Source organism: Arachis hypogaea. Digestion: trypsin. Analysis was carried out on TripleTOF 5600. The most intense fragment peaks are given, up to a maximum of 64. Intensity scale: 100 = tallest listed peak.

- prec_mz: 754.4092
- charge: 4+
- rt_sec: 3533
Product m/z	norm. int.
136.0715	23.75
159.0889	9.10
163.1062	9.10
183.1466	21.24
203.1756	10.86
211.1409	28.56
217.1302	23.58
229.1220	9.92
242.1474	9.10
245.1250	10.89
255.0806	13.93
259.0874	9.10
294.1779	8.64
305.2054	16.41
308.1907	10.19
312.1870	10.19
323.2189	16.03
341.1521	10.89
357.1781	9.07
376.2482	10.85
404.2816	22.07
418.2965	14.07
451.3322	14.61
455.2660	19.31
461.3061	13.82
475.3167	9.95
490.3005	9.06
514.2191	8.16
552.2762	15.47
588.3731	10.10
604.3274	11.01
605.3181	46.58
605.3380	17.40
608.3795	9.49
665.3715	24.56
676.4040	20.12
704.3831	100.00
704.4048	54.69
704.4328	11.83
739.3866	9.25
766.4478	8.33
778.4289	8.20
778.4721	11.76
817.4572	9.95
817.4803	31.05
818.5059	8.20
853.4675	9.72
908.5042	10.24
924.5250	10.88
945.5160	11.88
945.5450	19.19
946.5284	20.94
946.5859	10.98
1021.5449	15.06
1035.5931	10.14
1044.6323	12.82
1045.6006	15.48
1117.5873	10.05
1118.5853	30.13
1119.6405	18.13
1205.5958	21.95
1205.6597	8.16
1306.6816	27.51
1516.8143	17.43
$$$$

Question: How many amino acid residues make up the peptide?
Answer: It contains 25 residues.

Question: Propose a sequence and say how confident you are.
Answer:
- (+304.21)-AGGDVIQVPLPFPLTSPNEIITEFR (confident, 99%)

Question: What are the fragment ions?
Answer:
* 357.18 = internal-NEI
* 376.25 = b1
* 455.27 = internal-PLPF
* 490.30 = b3
* 552.28 = y4
* 605.32 = b4
* 665.37 = y5
* 704.38 = b5
* 817.48 = b6
* 945.55 = b7
* 1021.54 = y8
* 1118.59 = y9
* 1205.60 = y10
* 1205.66 = y21++
* 1306.68 = y11
* 1516.81 = y13

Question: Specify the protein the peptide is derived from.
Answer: Putative L-cysteine desulfhydrase (Ahy_B09g096234, A0A444XJB6), residues 164 to 188.

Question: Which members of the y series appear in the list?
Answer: y4, y5, y8, y9, y10, y11, y13 and y21.

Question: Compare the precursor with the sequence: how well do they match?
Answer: The calculated m/z is 754.4181, so the error is -11.7 ppm.